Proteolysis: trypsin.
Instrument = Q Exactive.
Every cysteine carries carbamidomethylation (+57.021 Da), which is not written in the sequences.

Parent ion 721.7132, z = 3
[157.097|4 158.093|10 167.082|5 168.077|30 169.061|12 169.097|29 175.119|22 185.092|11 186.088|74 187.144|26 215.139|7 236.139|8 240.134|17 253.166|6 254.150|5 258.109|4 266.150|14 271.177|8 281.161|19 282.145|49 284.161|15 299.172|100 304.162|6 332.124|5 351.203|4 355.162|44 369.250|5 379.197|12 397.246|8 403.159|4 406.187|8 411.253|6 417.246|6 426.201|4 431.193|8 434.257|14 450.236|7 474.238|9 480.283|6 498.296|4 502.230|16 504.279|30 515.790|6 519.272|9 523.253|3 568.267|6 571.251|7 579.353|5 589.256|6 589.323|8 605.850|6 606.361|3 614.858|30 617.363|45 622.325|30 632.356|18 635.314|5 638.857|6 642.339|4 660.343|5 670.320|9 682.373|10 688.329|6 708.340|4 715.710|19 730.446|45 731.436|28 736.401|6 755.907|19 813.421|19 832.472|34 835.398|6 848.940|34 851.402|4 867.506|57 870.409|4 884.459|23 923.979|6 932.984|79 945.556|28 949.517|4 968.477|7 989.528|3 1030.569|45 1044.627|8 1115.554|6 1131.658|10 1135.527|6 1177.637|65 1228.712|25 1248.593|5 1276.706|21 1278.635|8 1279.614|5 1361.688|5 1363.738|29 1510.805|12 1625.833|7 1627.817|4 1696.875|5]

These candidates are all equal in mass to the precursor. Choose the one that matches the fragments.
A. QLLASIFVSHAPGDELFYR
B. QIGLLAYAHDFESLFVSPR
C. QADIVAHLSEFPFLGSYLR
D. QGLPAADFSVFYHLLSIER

Chosen: D (QGLPAADFSVFYHLLSIER). In terms of matched b and y ions, the counts are 1 for A, 3 for B, 3 for C and 27 for D.

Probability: 99%
Assignments: 158.093: a2, 168.077: b2-18, 169.061: b2-17, 169.097: int(PA), 175.119: y1, 186.088: b2, 240.134: int(PAA), 258.109: int(AAD), 271.177: a3, 281.161: b3-18, 282.145: b3-17, 299.172: b3, 304.162: y2, 355.162: int(PAAD), 379.197: b4-17, 417.246: y3, 434.257: y7(2+), 450.236: b5-17, 502.230: int(PAADF), 504.279: y4, 515.790: y8(2+), 589.256: int(PAADFS), 589.323: y9(2+), 617.363: y5, 622.325: y16(3+), 635.314: b7-18, 638.857: y10(2+), 682.373: y11(2+), 708.340: b13-18(2+), 715.710: parent-18(3+), 730.446: y6, 755.907: y12(2+), 813.421: y13(2+), 848.940: y14(2+), 867.506: y7, 884.459: y15(2+), 923.979: y16-18(2+), 932.984: y16(2+), 968.477: b10-18, 989.528: y17(2+), 1030.569: y8, 1115.554: b11-18, 1177.637: y9, 1276.706: y10, 1363.738: y11, 1510.805: y12, 1625.833: y13, 1696.875: y14
Likely co-fragmented peptide: TIPSVLTVLLCAR, 2+, precursor 721.93. Ions: 215.139: b2, 406.187: y3, 498.296: b5, 519.272: y4, 632.356: y5, 832.472: y7, 945.556: y8, 1044.627: y9, 1131.658: y10, 1228.712: y11